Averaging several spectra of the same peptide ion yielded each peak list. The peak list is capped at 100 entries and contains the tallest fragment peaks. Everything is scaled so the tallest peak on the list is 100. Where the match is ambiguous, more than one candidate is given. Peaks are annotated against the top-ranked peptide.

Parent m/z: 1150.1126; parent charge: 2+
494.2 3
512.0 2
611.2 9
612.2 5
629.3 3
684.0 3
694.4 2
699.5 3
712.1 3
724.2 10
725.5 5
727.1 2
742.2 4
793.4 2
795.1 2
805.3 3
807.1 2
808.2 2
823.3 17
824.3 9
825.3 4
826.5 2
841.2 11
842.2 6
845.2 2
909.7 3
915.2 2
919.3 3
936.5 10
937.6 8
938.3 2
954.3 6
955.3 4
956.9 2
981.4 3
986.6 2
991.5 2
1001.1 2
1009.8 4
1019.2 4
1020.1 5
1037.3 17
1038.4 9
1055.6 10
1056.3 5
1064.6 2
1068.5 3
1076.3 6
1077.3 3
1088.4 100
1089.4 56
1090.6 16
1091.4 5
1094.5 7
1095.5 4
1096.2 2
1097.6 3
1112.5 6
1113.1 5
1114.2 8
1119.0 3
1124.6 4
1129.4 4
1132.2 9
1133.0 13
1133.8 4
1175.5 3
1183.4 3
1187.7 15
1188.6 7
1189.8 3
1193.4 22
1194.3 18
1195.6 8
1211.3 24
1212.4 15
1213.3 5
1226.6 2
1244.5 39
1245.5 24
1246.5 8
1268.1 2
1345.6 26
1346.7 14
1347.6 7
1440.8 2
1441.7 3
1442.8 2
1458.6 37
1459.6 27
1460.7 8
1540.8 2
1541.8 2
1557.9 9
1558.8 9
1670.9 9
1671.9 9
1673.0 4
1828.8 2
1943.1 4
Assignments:
991.5,y8
1088.4,y9 +P
1187.7,y10 +V
1244.5,y11 +G
1345.6,y12 +T
1458.6,y13 +L
1557.9,y14 +V
1670.9,y15 +L
629.3,b7
742.2,b8 +L
841.2,b9 +V
954.3,b10 +L
1055.6,b11 +T
1112.5,b12 +G
1211.3,b13 +V
1226.6,y11-H2O
1441.7,y13-NH3
512.0,b6-H2O
611.2,b7-H2O
724.2,b8-H2O
823.3,b9-H2O
936.5,b10-H2O
1037.3,b11-H2O
1094.5,b12-H2O
1193.4,b13-H2O
842.2,b9 M+1
1089.4,y9 M+1
1188.6,y10 M+1
1194.3,b13-H2O M+1
1212.4,b13 M+1
1245.5,y11 M+1
1346.7,y12 M+1
1442.8,y13-NH3 M+1
1459.6,y13 M+1
1558.8,y14 M+1
1671.9,y15 M+1
Sequence: EGGGTQVLVLTGVPYENLDLPK
Conf.: fairly high, 90%
Formula: C103H167N25O34
Theoretical neutral mass: 2298.2107 Da
Intensity explained: 69%
Source protein: Hydrogenase-2 operon protein HybA (hybA, P0AAJ8)
Residues: 255-276

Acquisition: The sample derives from Escherichia coli. Dissociation method: CID. Low-resolution MS/MS; allow 0.5 m/z on fragment masses.